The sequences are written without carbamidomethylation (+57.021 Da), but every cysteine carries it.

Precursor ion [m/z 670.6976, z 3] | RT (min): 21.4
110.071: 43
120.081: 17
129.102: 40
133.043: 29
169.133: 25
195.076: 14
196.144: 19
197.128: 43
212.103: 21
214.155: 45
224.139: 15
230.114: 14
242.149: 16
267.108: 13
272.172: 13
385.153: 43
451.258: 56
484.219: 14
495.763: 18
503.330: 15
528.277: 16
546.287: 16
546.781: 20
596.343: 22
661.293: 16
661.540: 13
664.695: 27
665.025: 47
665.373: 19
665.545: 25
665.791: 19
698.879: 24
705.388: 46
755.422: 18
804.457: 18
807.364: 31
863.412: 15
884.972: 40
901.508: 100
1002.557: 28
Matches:
#1 QLCVLHEKTPVSDRVTK 99%
Chemical formula: C86H148N26O27S | Calculated mass: 2009.0728 Da | Precursor mass error: -0.9 ppm | Matched intensity: 76% | Cleavages seen: 8 of 16 | Species: Homo sapiens | Measured neutral mass: 2009.071 Da
Labelled peaks: 110.071 -> Imm-H, 129.102 -> y1-H2O, 133.043 -> Imm-C(cam), 169.133 -> int PV-CO, 197.128 -> int PV, 214.155 -> a2, 224.139 -> b2-H2O, 242.149 -> b2, 267.108 -> int HE, 385.153 -> b3-NH3, 451.258 -> y8²⁺, 484.219 -> b4-NH3, 495.763 -> b8-H2O²⁺, 503.330 -> y4, 546.287 -> b9-H2O²⁺, 546.781 -> b9-NH3²⁺, 664.695 -> precursor-H2O³⁺, 665.025 -> precursor-NH3³⁺, 698.879 -> y12²⁺, 705.388 -> y6, 755.422 -> y13²⁺, 804.457 -> y7, 863.412 -> b7-NH3, 884.972 -> y15²⁺, 901.508 -> y8, 1002.557 -> y9

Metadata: Sampled organism(s): Homo sapiens. Sample details: material: urine; clinical group: healthy; extract: protein fraction (ultrafiltration retentate, digested); fraction: fraction 7-9; method: LC-MS/MS, Q Exactive. Fragmented by HCD.